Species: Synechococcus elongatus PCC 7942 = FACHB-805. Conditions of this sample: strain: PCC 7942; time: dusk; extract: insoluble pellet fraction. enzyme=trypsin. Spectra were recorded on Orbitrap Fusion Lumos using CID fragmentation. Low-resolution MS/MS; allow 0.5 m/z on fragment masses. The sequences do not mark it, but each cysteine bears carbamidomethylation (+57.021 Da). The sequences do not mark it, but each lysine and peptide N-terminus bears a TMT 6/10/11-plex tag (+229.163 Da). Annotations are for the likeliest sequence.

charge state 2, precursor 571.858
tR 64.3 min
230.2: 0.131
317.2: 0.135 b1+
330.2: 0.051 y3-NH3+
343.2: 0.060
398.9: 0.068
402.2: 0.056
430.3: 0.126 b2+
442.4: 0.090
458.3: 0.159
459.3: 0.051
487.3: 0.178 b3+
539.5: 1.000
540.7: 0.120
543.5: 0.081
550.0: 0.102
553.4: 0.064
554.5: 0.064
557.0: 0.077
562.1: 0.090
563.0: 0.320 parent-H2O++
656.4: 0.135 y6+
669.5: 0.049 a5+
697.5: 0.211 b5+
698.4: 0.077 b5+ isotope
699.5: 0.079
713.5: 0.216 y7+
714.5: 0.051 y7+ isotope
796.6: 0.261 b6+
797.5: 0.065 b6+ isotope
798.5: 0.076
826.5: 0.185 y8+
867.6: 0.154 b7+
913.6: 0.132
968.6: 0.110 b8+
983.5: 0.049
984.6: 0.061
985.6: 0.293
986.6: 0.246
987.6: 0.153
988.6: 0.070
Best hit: SLGPIVATR
Reliability: 99%
Elemental formula: C48[13C]4H92N13[15N]O14 | Calculated monoisotopic mass: 1141.7022 Da | Intensity explained: 41% | Bonds covered: 7 of 8 | From protein: Methionyl-tRNA formyltransferase (fmt, Q31LC9) | Residues: 283-291 | Organism: Synechococcus elongatus | Measured neutral mass: 1141.701 Da | Order not shown by the fragments: P4-I5